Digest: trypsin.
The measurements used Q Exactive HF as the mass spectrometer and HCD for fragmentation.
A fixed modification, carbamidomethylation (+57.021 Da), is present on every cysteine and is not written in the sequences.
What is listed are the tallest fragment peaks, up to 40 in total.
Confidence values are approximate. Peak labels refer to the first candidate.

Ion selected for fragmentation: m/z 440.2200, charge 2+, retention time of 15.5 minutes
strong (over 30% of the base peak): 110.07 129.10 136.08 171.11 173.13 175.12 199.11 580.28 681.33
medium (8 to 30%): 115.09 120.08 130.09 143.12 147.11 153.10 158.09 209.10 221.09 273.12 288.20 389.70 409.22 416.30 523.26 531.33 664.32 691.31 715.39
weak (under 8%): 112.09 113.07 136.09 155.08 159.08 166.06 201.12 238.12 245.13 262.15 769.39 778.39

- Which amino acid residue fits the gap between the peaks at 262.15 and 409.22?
  With a residue mass of 147.07, phenylalanine (F) matches the gap of 147.07.

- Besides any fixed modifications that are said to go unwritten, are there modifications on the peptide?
  No, none to report.

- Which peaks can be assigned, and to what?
  112.09 (immonium R-NH3); 120.08 (immonium F); 158.09 (y(1)-NH3); 159.08 (TG internal); 171.11 (a(2)); 175.12 (y(1)); 199.11 (b(2)); 245.13 (y(2)-NH3); 262.15 (y(2)); 273.12 (TGN internal); 389.70 (y(7)++); 409.22 (y(3)); 523.26 (y(4)); 580.28 (y(5)); 681.33 (y(6)); 778.39 (y(7))

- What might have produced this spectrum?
  TPTGNFSR (confidence 99%)